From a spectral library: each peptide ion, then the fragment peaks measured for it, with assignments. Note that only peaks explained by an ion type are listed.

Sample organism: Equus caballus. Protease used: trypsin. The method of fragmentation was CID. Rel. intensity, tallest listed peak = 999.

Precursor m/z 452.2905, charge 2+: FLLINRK
- 86.096,"679" imm. L/I
- 120.081,"548" imm. F
- 129.104,"21" y1-H2O
- 147.112,"25" y1
- 233.164,"999" a2
- 261.159,"588" b2
- 322.215,"65" y5 2+
- 374.244,"249" b3
- 378.758,"121" y6 2+
- 417.259,"182" y3
- 443.780,"114" prec-NH3 2+
- 530.340,"347" y4
- 643.423,"733" y5
- 756.507,"105" y6
Assignment confidence: 99%

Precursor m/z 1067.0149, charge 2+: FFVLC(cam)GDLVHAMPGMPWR
- 72.081,"188" imm. V
- 112.087,"269" imm. R-NH3
- 267.150,"107" a2
- 295.145,"777" b2
- 344.175,"404" y2-NH3
- 394.212,"590" b3
- 446.168,"510" int. LC(cam)GD
- 458.251,"492" y3
- 743.365,"999" y6
- 813.877,"376" y14 2+
- 874.408,"225" y7
- 945.434,"256" y8
- 1051.530,"213" b9
- 1082.505,"198" y9
- 1181.564,"222" y10
- 1390.664,"136" b12
- 1466.711,"135" y13
- 1626.734,"171" y14
Assignment confidence: 99%